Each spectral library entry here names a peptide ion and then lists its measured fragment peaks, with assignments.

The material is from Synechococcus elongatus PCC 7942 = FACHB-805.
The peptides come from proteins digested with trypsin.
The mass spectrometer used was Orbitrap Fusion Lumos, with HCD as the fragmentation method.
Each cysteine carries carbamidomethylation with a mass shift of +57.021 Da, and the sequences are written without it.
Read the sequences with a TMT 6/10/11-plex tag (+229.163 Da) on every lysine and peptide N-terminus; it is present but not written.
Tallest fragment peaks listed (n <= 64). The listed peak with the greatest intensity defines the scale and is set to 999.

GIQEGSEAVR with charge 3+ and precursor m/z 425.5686
110.071 340
112.087 89 Imm-R-NH3
115.087 48
116.071 52
120.081 115
136.076 168
143.118 65 internal AV-CO
145.061 29 internal GS
158.092 79 y1-NH3
167.082 32
171.113 49 internal AV
175.119 424 y1
186.644 246
189.087 50 internal SE-CO
195.076 47
199.072 42 internal SE-H2O
201.087 33 internal EA
204.134 38
213.087 62
217.082 47 internal SE
228.098 50
230.170 209 whole tag
241.082 107
256.093 42
257.161 86 y2-NH3
259.197 61 a1
264.671 44
274.187 106 y2
287.192 448 b1
288.120 38 internal SEA
300.659 73 y6-H2O^2
304.218 162
327.131 41
328.198 41 y3-NH3
345.140 34 internal GSEA
345.225 449 y3
367.124 35
367.229 30
372.281 513 a2
376.276 56
400.276 999 b2
417.302 385
456.257 117 y4-H2O
474.267 193 y4
500.340 70 a3
511.309 32 b3-NH3
528.334 393 b3
543.288 45 y5-H2O
561.299 179 y5
600.310 202 y6-H2O
612.355 49
618.321 401 y6
629.382 30 a4
640.351 34 b4-NH3
657.377 55 b4
660.360 30
690.458 47
697.367 35 b5-NH3
711.339 46
714.398 46 b5
729.352 153 y7-H2O
747.362 179 y7
822.373 35
840.383 53
Certainty: 99%

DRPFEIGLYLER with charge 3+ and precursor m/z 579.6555
112.087 125 Imm-R-NH3
115.087 72
116.071 119
120.081 123 Imm-F
136.076 691 Imm-Y
143.118 59
158.092 128 y1-NH3
175.119 999 y1
215.139 71 internal EI-CO
217.134 83
230.170 115 whole tag
237.155 76
243.134 59 internal EI
249.160 66 internal LY-CO
251.153 186 b2^2
269.125 131
277.155 54 internal LY
287.135 137 y2-NH3
291.166 95 b3-NH3^2
304.162 75 y2
334.176 74 internal GLY
345.197 123 b1
350.703 71
359.216 118
362.224 57
374.171 48 internal PFE
400.219 98 y3-NH3
417.246 141 y3
423.737 239 y7-NH3^2
437.735 272 b5^2
459.277 87
480.280 90
484.272 471 b2-NH3
494.277 53 b6^2
501.298 45 b2
522.788 270 b7^2
565.333 248
573.653 53 prec-H2O^3
581.313 106
646.864 174
660.861 488 b9^2
693.393 120 y5
696.885 113 y11^2
700.394 56
717.403 121 b10^2
728.393 184 b4-NH3
750.415 668 y6
781.923 130 b11^2
789.917 289
790.419 409
804.919 43
829.440 76
857.436 221 b5-NH3
863.498 358 y7
874.462 59 b5
992.540 132 y8
1001.590 45
1027.540 61 b7-NH3
1044.569 77 b7
1129.663 50 a8
1139.606 46 y9
1157.656 94 b8
1236.662 183 y10
1320.716 58 b9
Certainty: 99%

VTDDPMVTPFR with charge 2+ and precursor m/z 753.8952
110.071 23
112.087 24 Imm-R-NH3
116.071 18
120.081 31 Imm-F
136.076 19
158.093 29 y1-NH3
173.150 25
175.119 216 y1
176.160 28
186.153 19
188.160 33
201.106 17 internal PM-CO
201.124 15 internal VT
217.134 55 internal PF-CO
229.101 33 internal PM
229.167 16
230.171 428 whole tag
245.129 42 internal PF
262.155 26
301.244 201 a1
305.161 69 y2-NH3
328.169 28 internal PMV
329.239 205 b1
359.208 21
379.201 53
402.214 236 y3-NH3
411.206 17
419.241 107 y3
429.218 26 internal PMVT
430.287 57 b2
473.330 21
503.262 56 y4-NH3
520.288 48 y4
545.314 185 b3
588.356 62
619.357 20 y5
642.331 15 b4-H2O
659.339 26
660.341 764 b4
731.883 101
744.889 35 prec-H2O^2
757.393 53 b5
803.423 91
829.443 16 y7-H2O
830.427 33 y7-NH3
847.451 999 y7
860.440 37 a6
888.434 160 b6
959.507 30 a7
962.477 106 y8
987.503 81 b7
1044.528 21
1070.538 24 b8-H2O
1077.503 18 y9
1078.505 19 y9 iso1
1088.551 61 b8
1178.552 108 y10
1277.621 37
1305.629 20
1331.635 16
1332.643 26
1348.657 101
1349.658 182
1351.665 154
Certainty: 99%